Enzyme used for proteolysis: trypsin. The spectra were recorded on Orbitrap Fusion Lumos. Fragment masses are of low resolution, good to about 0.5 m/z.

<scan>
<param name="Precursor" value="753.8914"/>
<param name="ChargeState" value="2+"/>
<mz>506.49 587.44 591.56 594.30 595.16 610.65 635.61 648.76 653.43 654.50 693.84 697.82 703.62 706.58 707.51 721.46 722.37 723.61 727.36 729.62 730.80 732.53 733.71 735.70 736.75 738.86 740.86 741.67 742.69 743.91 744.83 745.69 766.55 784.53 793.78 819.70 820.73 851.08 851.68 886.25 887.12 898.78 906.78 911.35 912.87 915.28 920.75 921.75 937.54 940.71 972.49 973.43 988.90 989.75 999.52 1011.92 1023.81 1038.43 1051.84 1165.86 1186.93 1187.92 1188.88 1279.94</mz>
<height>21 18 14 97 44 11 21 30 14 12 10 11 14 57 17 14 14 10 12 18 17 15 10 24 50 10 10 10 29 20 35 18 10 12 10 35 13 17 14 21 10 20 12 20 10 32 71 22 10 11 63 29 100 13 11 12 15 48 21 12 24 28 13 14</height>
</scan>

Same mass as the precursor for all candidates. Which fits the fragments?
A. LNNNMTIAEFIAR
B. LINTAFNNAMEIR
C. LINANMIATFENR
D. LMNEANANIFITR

(A)
A count of matched b and y ions gives 10 for A, 2 for B, 1 for C and 2 for D.

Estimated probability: 99%
Peak annotations: 920.75 (y8) | 706.58 (y6) | 819.70 (y7) | 744.83 (parent-H2O++) | 921.75 (y8 isotope) | 1051.84 (y9) | 635.61 (y5) | 506.49 (y4) | 587.44 (b5) | 707.51 (y6 isotope) | 1279.94 (y11) | 820.73 (y7 isotope) | 784.53 (b7-NH3) | 1165.86 (y10)